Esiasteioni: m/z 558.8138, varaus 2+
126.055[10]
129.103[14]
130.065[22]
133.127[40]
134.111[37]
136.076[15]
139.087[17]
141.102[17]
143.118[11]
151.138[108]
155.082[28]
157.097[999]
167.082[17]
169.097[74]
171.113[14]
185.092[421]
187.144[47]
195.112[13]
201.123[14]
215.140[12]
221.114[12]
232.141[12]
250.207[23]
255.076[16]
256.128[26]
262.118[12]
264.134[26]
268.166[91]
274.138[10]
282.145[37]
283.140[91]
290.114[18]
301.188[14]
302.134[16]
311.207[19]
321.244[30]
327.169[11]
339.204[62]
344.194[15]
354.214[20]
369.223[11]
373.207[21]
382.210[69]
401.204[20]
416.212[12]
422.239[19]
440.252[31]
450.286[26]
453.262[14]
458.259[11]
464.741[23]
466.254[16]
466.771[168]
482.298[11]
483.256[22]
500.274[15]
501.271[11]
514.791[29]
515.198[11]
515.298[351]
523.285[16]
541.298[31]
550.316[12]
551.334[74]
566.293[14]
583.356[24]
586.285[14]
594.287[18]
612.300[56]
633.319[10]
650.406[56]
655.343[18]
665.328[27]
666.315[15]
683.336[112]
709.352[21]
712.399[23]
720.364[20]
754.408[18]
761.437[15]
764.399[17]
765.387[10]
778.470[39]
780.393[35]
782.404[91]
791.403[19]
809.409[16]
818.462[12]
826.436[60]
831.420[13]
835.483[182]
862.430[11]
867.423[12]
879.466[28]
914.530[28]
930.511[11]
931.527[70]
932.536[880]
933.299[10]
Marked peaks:
- 151.138: y1
- 250.207: y2
- 321.244: y3
- 450.286: y4
- 551.334: y5
- 650.406: y6
- 835.483: y8
- 932.536: y9
- 466.771: y9²⁺
- 515.298: y10²⁺
- 185.092: b2
- 282.145: b3
- 566.293: b6
- 867.423: b9
- 133.127: y1-H2O
- 134.111: y1-NH3
- 761.437: y7-NH3
- 818.462: y8-NH3
- 914.530: y9-H2O
- 458.259: y9-NH3²⁺
- 167.082: b2-H2O
- 264.134: b3-H2O
- 157.097: a2
- 143.118: internal AV-CO
- 155.082: internal PG
- 171.113: internal AV
- 195.112: internal PP
- 201.123: internal VT
- 283.140: internal PGQ
- 302.134: internal TEA
- 382.210: internal PGQV
- 401.204: internal VTEA
- 483.256: internal PGQVT
- 612.300: internal PGQVTE
Candidates, best first:
* SPPGQVTEAVK(+4.03)	very strong
Molecular formula: C48H77[2H]4N13O17; Monoisotopic mass: 1115.6124 Da; Protein match: Aldo-keto reductase family 1 member B1 (AKR1B1, P15121); Species: Homo sapiens; Residues the ladder does not order: G4-Q5

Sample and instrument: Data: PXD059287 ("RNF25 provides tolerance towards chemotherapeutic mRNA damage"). Derived from Homo sapiens. The peptides result from digestion with trypsin. The spectra come from Q Exactive Plus, and fragmentation was by HCD.